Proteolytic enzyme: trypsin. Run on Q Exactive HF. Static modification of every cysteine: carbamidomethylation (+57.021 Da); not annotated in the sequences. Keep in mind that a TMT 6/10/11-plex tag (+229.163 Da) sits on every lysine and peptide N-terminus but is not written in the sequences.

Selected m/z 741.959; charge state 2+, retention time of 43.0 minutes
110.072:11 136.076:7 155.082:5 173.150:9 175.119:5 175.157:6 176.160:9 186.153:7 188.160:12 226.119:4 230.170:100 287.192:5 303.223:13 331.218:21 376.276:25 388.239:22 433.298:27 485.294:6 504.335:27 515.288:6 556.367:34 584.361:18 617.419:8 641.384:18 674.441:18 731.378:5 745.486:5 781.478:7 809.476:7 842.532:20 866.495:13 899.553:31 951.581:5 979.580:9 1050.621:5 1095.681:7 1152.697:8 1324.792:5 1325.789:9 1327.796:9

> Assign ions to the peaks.
155.082 int GP
226.119 int GPA
230.170 tag ion
303.223 a1
331.218 b1
376.276 y1
388.239 b2
433.298 y2
485.294 b3
504.335 y3
556.367 a4
584.361 b4
617.419 y4
641.384 b5
674.441 y5
745.486 y6
781.478 a7
809.476 b7
842.532 y7
866.495 b8
899.553 y8
951.581 a9
979.580 b9
1050.621 b10
1095.681 y10
1152.697 y11

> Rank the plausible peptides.
TGPVGPAGLAGK (prob. 99%)

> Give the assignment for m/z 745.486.
Identity of m/z 745.486: y6 - the last 6 residues (AGLAGK), charge 1+.

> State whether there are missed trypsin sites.
No missed sites.